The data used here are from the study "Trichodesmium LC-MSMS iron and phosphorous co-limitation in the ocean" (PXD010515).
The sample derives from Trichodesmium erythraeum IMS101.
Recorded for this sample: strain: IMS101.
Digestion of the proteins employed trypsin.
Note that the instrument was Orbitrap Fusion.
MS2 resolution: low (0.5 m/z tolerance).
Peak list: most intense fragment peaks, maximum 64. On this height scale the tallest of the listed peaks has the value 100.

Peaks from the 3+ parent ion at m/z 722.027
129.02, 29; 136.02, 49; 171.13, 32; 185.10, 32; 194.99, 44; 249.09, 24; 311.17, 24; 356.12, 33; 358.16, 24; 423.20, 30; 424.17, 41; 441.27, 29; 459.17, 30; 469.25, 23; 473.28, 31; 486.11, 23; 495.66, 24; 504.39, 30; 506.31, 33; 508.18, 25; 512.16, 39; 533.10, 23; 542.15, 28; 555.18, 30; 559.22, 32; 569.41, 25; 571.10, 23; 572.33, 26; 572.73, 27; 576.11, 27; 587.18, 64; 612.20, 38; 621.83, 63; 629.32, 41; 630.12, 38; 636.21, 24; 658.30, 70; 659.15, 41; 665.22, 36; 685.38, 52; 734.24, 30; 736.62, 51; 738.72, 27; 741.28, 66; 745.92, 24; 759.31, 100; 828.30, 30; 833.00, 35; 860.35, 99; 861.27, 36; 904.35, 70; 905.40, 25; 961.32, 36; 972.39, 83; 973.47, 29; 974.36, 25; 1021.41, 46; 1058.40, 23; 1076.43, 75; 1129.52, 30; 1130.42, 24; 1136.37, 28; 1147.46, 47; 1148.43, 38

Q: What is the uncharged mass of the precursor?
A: (m/z − 1.00728) × 3 = 2163.059 Da.

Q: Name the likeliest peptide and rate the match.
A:
- GDGKQPASYIADTTTANAQVR: very high

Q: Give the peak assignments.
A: Y immonium 136.02; b4 358.16; y4 473.28; b5 486.11; a6 555.18; y5 587.18; b7-H2O 636.21; y6 658.30; b8 741.28; y7 759.31; y8 860.35; y8 isotope 861.27; b9 904.35; b9 isotope 905.40; y9 961.32; y10-H2O 1058.40; y10 1076.43; y11 1147.46; y11 isotope 1148.43

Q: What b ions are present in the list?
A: b4, b5, b8 and b9.

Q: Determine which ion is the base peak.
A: m/z 759.31 corresponds to y7, i.e. the last 7 residues (TANAQVR), charge 1+.